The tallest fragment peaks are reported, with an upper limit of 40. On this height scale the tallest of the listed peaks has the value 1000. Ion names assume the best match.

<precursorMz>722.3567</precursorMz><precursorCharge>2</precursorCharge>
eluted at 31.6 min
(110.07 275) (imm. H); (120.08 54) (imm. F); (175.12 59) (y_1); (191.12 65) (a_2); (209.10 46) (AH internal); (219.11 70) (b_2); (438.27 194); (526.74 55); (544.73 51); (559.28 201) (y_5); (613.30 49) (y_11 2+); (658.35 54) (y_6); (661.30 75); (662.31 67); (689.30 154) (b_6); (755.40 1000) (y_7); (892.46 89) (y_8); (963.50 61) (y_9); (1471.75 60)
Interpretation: AFFDAHPVPSAER - very strong
PTMs: none
Elemental formula: C66H94N18O19
Monoisotopic mass: 1442.6943 Da
Explained intensity: 81%
Bonds covered: 7 of 12
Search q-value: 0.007
Measured neutral mass: 1442.699 Da

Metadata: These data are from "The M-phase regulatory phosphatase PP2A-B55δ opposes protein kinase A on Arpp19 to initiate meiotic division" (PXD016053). Biological source: Xenopus laevis. Digested with trypsin. Instrument = Q Exactive Plus.